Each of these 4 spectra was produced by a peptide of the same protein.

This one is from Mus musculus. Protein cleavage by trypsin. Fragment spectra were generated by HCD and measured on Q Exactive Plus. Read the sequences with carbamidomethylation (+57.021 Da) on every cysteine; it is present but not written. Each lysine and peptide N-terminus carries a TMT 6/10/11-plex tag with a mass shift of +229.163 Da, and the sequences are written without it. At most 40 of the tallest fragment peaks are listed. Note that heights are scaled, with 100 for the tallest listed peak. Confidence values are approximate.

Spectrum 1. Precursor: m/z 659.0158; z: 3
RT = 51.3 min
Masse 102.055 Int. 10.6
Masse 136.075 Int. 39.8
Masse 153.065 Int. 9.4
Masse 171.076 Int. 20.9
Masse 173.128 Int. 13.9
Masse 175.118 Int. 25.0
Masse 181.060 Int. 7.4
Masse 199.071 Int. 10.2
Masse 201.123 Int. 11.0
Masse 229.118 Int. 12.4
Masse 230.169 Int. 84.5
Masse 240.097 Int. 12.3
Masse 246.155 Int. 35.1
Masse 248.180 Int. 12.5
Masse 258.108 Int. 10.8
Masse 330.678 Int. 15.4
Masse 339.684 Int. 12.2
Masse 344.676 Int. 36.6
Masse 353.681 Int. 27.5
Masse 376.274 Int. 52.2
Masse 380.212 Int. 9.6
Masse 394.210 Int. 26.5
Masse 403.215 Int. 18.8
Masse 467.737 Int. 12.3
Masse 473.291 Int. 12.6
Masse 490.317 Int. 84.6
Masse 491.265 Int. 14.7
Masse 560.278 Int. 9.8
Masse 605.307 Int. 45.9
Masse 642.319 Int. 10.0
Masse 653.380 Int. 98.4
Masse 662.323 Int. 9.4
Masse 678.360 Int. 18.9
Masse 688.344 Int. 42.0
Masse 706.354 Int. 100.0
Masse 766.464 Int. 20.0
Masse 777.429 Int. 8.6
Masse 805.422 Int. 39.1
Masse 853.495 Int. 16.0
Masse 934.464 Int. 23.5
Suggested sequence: SSSNTVESTSLYNK [secure]
What each peak is: 102.055 = immonium E, 136.075 = immonium Y, 173.128 = TV-CO internal, 201.123 = TV internal, 229.118 = VE internal, 230.169 = intact tag, 376.274 = y1, 473.291 = y2-NH3, 490.317 = y2, 491.265 = b3, 605.307 = b4, 653.380 = y3, 678.360 = a5, 688.344 = b5-H2O, 706.354 = b5, 766.464 = y4, 777.429 = a6, 805.422 = b6, 853.495 = y5, 934.464 = b7

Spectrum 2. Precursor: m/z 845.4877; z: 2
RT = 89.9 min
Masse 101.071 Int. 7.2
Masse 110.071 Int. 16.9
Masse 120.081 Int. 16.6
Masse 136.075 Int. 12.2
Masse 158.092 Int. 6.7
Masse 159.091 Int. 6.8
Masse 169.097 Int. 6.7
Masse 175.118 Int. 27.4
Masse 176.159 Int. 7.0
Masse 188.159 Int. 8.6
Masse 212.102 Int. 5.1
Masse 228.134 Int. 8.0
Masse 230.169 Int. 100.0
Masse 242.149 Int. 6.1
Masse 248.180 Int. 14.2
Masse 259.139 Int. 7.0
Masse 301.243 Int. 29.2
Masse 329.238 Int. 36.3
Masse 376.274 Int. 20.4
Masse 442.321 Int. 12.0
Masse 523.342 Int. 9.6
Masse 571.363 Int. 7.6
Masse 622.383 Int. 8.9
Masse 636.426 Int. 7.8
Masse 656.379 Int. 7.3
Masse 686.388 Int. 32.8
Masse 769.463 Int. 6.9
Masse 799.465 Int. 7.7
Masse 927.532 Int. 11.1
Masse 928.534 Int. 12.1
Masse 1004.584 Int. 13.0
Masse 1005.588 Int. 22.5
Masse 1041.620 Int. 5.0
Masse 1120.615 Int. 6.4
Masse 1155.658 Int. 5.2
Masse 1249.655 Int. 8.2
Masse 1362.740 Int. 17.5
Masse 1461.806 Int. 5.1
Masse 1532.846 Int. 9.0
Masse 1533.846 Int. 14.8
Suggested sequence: VLEDIQLNLFTR [secure]
What each peak is: 101.071 = immonium Q, 120.081 = immonium F, 158.092 = y1-NH3, 175.118 = y1, 230.169 = intact tag, 259.139 = y2-NH3, 301.243 = a1, 329.238 = b1, 442.321 = b2, 571.363 = b3, 686.388 = b4, 927.532 = b6, 928.534 = b6 13C, 1004.584 = y8

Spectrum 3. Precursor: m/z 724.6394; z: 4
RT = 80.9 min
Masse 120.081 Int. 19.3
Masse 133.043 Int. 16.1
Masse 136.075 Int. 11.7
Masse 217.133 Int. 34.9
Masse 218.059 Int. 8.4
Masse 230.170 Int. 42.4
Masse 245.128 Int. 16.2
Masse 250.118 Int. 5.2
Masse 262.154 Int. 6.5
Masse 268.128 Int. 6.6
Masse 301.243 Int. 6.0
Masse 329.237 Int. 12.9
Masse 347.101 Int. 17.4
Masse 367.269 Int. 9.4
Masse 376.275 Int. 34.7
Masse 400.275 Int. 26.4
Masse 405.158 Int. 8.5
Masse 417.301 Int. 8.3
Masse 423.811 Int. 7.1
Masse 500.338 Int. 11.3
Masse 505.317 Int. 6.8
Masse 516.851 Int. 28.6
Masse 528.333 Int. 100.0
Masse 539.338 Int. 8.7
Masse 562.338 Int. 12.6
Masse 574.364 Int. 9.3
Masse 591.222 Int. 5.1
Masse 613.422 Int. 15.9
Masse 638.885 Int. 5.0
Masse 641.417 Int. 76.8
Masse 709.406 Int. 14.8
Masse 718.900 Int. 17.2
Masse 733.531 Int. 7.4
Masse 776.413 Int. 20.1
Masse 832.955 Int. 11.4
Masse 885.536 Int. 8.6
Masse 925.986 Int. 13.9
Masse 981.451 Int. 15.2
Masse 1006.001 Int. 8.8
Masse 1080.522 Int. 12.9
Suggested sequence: VAQIPFCGEIDCEDWIKK [secure]
What each peak is: 120.081 = immonium F, 133.043 = immonium C(cam), 217.133 = PF-CO internal, 218.059 = CG internal, 230.170 = intact tag, 245.128 = PF internal, 301.243 = a1, 329.237 = b1, 347.101 = CGE internal, 367.269 = y2²⁺, 376.275 = y1, 400.275 = b2, 405.158 = PFC internal, 423.811 = y3²⁺, 500.338 = a3, 516.851 = y4²⁺, 528.333 = b3, 574.364 = y5²⁺, 591.222 = PFCGE internal, 613.422 = a4, 638.885 = y6²⁺, 641.417 = b4, 718.900 = y7²⁺, 733.531 = y2, 776.413 = y8²⁺, 832.955 = y9²⁺, 885.536 = b6, 925.986 = y11²⁺, 1006.001 = y12²⁺

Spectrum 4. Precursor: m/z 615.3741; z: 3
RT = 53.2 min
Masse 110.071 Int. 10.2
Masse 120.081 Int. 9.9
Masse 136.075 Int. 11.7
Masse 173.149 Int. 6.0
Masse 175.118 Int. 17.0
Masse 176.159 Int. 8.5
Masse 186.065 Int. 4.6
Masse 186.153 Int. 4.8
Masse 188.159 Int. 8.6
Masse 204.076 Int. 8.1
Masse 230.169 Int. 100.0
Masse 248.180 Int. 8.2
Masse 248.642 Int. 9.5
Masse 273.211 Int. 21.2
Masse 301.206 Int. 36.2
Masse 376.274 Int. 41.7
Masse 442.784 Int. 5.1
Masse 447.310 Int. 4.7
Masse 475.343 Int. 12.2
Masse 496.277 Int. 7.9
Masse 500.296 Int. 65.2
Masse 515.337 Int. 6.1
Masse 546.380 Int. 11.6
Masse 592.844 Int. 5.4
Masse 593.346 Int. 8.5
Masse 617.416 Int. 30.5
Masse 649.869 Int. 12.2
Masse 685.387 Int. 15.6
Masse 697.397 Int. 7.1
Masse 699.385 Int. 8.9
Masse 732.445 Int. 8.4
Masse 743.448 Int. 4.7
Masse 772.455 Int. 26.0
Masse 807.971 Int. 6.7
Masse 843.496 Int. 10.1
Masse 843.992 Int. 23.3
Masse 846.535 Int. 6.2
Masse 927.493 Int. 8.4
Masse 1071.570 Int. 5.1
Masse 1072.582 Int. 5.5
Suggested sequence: APKEDIDAAVK [secure]
What each peak is: 230.169 = intact tag, 273.211 = a1, 301.206 = b1, 376.274 = y1, 442.784 = b4²⁺, 475.343 = y2, 500.296 = b5²⁺, 546.380 = y3, 617.416 = y4, 649.869 = b8²⁺, 685.387 = b9²⁺, 699.385 = PKED internal, 732.445 = y5, 772.455 = y10²⁺, 927.493 = PKEDID internal

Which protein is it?
Bifunctional glutamate/proline--tRNA ligase (Eprs1, Q8CGC7).